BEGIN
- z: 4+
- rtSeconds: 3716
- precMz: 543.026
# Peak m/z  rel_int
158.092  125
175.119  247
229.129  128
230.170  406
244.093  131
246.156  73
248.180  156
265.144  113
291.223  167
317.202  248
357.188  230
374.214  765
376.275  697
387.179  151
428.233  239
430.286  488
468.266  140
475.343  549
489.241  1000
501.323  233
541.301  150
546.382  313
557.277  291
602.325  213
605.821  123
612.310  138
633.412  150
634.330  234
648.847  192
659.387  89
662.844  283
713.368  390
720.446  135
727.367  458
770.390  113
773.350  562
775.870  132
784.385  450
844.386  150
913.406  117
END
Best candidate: (+229.16)-SLATGHREEGGENLDQAR (confidence 99%)
Mods: a TMT 6/10/11-plex tag on the N-terminus | Monoisotopic mass: 2168.0773 Da | Explained intensity: 58% | Cleavages seen: 14 of 17 | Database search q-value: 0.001 | Protein match: Annexin A6 (ANXA6, P08133) | Location: 503-520 | Neutral mass: 2168.075 Da
Annotated peaks: {"158.092": "y(1)-NH3", "175.119": "y(1)", "229.129": "y(2)-NH3", "230.170": "whole tag", "244.093": "internal EN", "246.156": "y(2)", "317.202": "b(1)", "357.188": "y(3)-NH3", "374.214": "y(3)", "430.286": "b(2)", "468.266": "b(7)-NH3++", "489.241": "y(4)", "501.323": "b(3)", "541.301": "b(8)++", "602.325": "y(5)", "605.821": "b(9)++", "634.330": "b(10)++", "659.387": "b(5)", "662.844": "b(11)++", "727.367": "b(12)++", "775.870": "b(13)-NH3++", "784.385": "b(13)++"}

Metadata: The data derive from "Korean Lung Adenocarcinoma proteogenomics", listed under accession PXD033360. Sample from Homo sapiens. Recorded for this sample: material: lung tissue; clinical group: never-smoker lung adenocarcinoma without EGFR or ALK alteration; extract: tryptic peptides, high-pH reversed-phase fraction, global proteome; fraction: 12. Digestion was done with trypsin. The peptide ions were fragmented by HCD; the mass spectrometer was Q Exactive.